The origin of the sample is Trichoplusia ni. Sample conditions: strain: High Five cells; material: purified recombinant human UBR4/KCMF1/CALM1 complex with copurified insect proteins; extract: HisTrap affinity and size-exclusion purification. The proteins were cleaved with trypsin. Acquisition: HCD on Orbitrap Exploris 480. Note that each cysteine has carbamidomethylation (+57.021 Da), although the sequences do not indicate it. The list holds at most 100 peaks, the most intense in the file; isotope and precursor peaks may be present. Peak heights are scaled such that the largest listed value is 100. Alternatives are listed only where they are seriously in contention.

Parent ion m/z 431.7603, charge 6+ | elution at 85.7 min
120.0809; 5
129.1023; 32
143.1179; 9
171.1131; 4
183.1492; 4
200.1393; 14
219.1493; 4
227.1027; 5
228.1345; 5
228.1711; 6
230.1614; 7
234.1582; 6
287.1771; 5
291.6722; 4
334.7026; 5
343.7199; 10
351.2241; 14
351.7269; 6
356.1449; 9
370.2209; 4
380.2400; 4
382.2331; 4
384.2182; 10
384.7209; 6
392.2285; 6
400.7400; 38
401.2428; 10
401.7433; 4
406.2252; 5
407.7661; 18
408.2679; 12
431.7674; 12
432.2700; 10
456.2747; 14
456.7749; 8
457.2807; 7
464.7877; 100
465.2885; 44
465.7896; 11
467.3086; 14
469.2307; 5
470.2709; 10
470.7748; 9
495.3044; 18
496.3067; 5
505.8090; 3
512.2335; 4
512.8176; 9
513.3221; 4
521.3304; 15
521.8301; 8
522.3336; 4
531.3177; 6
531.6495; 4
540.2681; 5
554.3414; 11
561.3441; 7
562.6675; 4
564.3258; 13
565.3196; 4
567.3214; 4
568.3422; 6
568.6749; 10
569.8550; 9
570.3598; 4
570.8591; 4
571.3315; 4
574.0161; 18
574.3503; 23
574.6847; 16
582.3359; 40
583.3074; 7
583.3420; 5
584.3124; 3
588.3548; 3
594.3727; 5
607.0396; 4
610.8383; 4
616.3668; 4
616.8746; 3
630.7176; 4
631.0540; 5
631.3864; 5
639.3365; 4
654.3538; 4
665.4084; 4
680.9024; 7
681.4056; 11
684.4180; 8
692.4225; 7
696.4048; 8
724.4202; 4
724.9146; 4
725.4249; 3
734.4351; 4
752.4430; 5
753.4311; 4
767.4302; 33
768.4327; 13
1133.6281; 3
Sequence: VKPEEIAVPRLQSPLNILERRK
Confidence: 0.99
Error: +0.2 ppm
Share of listed intensity explained: 69%
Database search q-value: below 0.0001
Taxon: Trichoplusia ni
Precursor neutral mass: 2584.518 Da
Stretches of unproven order: V1-K2, P3-E5, P9-Q12, R20-K22
Peak annotations:
y3²⁺ 230.16
y4 588.35
y5²⁺ 351.22
y6²⁺ 407.77
y7²⁺ 464.79
y8²⁺ 521.33
y9²⁺ 569.86
y9³⁺ 380.24
y14³⁺ 574.02
y15³⁺ 607.04
y16³⁺ 630.72
b2 228.17
b5 583.31
b7 767.43
b7²⁺ 384.22
b12²⁺ 680.90
b13²⁺ 724.42
y1-H2O 129.10
y4-NH3 571.33
y5-NH3 684.42
y7-NH3²⁺ 456.27
y8-NH3²⁺ 512.82
y9-NH3²⁺ 561.34
internal-AV-CO 143.12
internal-AV 171.11
internal-LN-CO 200.14
internal-PE 227.10
internal-LN 228.13
internal-PEE 356.14
internal-PEEI 469.23
internal-PRLQ 495.30
internal-PEEIA 540.27
internal-PRLQS 582.34
internal-PEEIAV 639.34
y5²⁺ isotope 351.73
b7²⁺ isotope 384.72
y6²⁺ isotope 408.27
y7-NH3²⁺ isotope 456.77
y7-NH3²⁺ 2nd isotope 457.28
y7²⁺ isotope 465.29
y7²⁺ 2nd isotope 465.79
internal-PRLQ isotope 496.31
y8-NH3²⁺ isotope 513.32
y8²⁺ isotope 521.83
y8²⁺ 2nd isotope 522.33
y9²⁺ isotope 570.36
y9²⁺ 2nd isotope 570.86
y14³⁺ isotope 574.35
y14³⁺ 2nd isotope 574.68
internal-PRLQS isotope 583.34
b5 isotope 584.31
y16³⁺ isotope 631.05
y16³⁺ 2nd isotope 631.39
b12²⁺ isotope 681.41
b7 isotope 768.43